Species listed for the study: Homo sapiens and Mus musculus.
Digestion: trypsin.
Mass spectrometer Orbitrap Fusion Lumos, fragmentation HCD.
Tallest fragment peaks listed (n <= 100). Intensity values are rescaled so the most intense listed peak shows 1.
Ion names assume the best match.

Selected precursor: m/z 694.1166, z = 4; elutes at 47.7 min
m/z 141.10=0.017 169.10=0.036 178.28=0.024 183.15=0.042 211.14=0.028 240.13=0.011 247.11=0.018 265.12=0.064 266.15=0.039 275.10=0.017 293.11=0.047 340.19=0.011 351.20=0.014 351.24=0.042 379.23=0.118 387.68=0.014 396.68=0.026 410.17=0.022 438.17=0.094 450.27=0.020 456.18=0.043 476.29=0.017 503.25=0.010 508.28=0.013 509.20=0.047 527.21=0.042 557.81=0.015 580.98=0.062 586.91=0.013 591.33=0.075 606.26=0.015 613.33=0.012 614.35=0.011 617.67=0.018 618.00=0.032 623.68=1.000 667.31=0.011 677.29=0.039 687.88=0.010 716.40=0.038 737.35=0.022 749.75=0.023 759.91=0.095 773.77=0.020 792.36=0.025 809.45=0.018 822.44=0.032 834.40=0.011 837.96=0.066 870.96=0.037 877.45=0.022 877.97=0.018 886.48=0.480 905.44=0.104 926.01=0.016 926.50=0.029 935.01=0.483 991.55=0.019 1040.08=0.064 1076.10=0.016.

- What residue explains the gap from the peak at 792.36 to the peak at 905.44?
  Observed 113.08, residue mass 113.08, matched to leucine or isoleucine (L/I).

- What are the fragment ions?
  141.10 [internal AP-28], 169.10 [internal AP], 183.15 [internal PL-28], 211.14 [internal PL], 240.13 [internal APA], 265.12 [a2], 266.15 [internal PAP], 275.10 [b2-18], 293.11 [b2], 351.20 [internal PPGV], 379.23 [internal PAPL], 438.17 [b3-18], 456.18 [b3], 476.29 [internal PAPLP], 509.20 [b4-18], 527.21 [b4], 557.81 [y9^2], 591.33 [y16^3], 606.26 [b5-18], 614.35 [y10^2], 623.68 [y17^3], 677.29 [b6-18], 687.88 [y11^2], 716.40 [y12^2], 749.75 [y21^3], 759.91 [y13^2], 792.36 [b7], 809.45 [y14^2], 837.96 [y15^2], 877.45 [a8], 877.97 [y16-17^2], 886.48 [y16^2], 905.44 [b8], 926.01 [y17-18^2], 926.50 [y17-17^2], 935.01 [y17^2], 991.55 [y18^2], 1040.08 [y19^2]

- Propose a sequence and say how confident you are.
  EYYAPAPLPPGVSGFLPWRTAERAK 99%